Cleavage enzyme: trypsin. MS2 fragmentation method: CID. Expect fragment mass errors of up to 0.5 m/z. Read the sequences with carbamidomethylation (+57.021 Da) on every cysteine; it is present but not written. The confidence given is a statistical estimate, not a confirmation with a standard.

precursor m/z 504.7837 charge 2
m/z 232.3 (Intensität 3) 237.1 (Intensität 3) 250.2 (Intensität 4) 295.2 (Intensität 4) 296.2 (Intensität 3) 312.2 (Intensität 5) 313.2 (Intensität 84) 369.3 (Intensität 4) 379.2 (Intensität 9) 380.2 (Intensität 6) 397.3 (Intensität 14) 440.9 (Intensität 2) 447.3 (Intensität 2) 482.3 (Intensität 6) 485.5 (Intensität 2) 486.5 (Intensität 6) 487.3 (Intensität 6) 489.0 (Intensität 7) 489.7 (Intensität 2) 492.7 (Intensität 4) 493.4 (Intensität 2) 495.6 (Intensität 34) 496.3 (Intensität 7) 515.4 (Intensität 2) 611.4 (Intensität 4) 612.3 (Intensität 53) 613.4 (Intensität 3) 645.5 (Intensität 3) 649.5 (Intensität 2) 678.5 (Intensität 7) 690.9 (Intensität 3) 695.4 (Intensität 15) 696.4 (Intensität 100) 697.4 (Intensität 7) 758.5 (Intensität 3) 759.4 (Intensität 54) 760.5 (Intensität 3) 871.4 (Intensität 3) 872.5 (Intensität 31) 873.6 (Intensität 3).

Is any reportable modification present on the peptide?
Yes, a heavy SILAC label on K1 and a heavy SILAC label on R8.

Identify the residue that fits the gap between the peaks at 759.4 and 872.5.
Between the peaks lies a gap of 113.1, matching leucine or isoleucine (L/I), for which the residue mass is 113.1.

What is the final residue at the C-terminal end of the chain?
Arginine (R).

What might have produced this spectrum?
1. K(+8)LFPSDQR(+10) - 99%

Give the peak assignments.
313.2 -> y2; 515.4 -> y4; 612.3 -> y5; 759.4 -> y6; 872.5 -> y7; 250.2 -> b2; 397.3 -> b3; 696.4 -> b6; 295.2 -> y2-H2O; 232.3 -> b2-H2O; 379.2 -> b3-H2O; 678.5 -> b6-H2O; 369.3 -> a3; 495.6 -> parent-H2O++; 613.4 -> y5 iso1; 697.4 -> b6 iso1; 760.5 -> y6 iso1; 873.6 -> y7 iso1

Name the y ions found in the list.
y2, y4, y5, y6 and y7.